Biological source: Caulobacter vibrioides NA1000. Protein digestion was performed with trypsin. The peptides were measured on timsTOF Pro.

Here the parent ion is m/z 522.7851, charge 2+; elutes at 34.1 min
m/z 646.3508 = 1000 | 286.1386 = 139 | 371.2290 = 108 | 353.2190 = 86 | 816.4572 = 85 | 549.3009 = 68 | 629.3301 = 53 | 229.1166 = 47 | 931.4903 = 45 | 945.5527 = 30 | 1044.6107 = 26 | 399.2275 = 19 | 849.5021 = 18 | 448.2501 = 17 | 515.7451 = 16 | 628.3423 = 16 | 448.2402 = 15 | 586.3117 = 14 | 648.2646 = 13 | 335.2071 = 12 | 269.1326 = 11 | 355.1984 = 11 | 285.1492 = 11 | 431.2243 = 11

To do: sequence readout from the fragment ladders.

Precursor m/z 522.7851 at 2+ works out to 1043.556 Da neutral mass.

y series, C-terminal residue first, counted from water plus a proton (19.018):
y(n) 448.2501: +429.2323 = a gap that this step does not resolve
y(n) 549.3009: +101.0508 = T
y(n) 646.3508: +97.0499 = P
y(n) 816.4572: +170.1064 = tentatively A + V, or G + L/I, order unknown
y(n) 931.4903: +115.0331 = D
From the final y ion to the full peptide (MH+): 113.07 = L/I

b-ion ladder, read starting at the N-terminus, from a single proton (1.007):
b2 229.1166: +228.1093 = tentatively D + L/I, or E + V, or M + P, order unknown
b3 286.1386: +57.0220 = G
b4 399.2275: +113.0889 = L/I

Reading, N- to C-terminus: LDGLPT<429.2323> (unresolved stretches are given as masses). L is written for L/I.

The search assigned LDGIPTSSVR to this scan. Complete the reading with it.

429.2323: SSVR, 429.234 by calculation
Whole peptide: calculated 1043.561 Da, measured 1043.556.

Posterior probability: 99%
Matched peaks: 646.35 -> y6+, 286.14 -> b3+, 371.23 -> a4+, 816.46 -> y8+, 549.30 -> y5+, 629.33 -> y6-NH3+, 229.12 -> b2+, 931.49 -> y9+, 399.23 -> b4+, 448.25 -> y4+, 628.34 -> y6-H2O+, 431.22 -> y4-NH3+